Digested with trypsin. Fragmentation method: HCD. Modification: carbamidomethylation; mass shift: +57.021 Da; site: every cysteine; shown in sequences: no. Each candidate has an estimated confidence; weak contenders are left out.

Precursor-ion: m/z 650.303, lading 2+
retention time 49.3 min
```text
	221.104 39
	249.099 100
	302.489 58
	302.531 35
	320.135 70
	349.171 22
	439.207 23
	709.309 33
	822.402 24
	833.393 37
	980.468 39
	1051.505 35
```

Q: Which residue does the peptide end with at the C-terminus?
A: K, lysine.

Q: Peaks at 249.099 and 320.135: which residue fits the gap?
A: gap=71.036; residue=alanine (A); residue mass=71.037

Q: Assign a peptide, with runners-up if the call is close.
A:
1) [Gln->pyro-Glu]-QHAFNQLESDK	0.99

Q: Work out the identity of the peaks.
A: a2 at 221.104 | b2 at 249.099 | b3 at 320.135 | y3 at 349.171 | b6 at 709.309 | y7 at 833.393 | y8 at 980.468 | y9 at 1051.505

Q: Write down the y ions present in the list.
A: y3, y7, y8 and y9.

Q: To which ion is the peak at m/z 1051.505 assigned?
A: m/z 1051.505 is due to y9, that is, the last 9 residues (AFNQLESDK), charge 1+.